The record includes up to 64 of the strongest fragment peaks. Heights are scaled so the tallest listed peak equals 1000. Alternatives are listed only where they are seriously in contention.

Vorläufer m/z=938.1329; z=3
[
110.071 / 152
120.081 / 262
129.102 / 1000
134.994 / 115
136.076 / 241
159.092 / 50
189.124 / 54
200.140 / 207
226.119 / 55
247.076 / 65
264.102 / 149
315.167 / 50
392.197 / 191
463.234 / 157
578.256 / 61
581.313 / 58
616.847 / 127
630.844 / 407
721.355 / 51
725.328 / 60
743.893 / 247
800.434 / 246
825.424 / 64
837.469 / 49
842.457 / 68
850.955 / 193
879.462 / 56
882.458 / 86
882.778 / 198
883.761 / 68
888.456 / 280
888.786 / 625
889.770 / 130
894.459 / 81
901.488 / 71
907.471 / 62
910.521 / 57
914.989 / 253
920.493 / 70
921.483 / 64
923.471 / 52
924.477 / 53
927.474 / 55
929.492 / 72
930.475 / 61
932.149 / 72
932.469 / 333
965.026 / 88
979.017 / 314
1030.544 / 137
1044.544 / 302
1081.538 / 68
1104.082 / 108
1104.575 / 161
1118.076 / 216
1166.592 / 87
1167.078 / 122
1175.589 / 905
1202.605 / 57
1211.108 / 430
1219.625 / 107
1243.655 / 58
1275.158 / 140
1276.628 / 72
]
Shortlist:
1) RGSQQYRALTVPELTQQMFDAKNM: 0.99
Molecular formula: C120H194N36O38S2
Calculated mass: 2811.3796 Da
Intensity explained: 55%
Bond coverage: 12 of 23
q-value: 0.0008
Order not fixed by the main ion series: R1-T10, P12-E13, N23-M24
Peaks accounted for: y2 (264.102); y3 (392.197); y4 (463.234); y5 (578.256); y6 (725.328); b10²⁺ (581.313); b11²⁺ (630.844); b13²⁺ (743.893); b14²⁺ (800.434); b15²⁺ (850.955); b16²⁺ (914.989); b17²⁺ (979.017); b18²⁺ (1044.544); b19²⁺ (1118.076); b20²⁺ (1175.589); b21²⁺ (1211.108); b22²⁺ (1275.158); y2-NH3 (247.076); b11-NH3 (1243.655); b20-H2O²⁺ (1166.592); b20-NH3²⁺ (1167.078); parent-NH3³⁺ (932.469); int. AK (200.140); int. DAK (315.167); F immonium (120.081); Y immonium (136.076)

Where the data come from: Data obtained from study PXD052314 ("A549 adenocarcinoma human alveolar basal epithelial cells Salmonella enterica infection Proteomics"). Organisms in this study: Escherichia coli and Homo sapiens. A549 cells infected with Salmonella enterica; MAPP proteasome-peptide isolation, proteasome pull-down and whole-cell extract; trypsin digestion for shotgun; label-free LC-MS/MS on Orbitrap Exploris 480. Sample conditions: strain: A549; material: cells. Note that the peptides were measured with no protease digestion. Spectra were recorded on Orbitrap Exploris 480 using HCD fragmentation.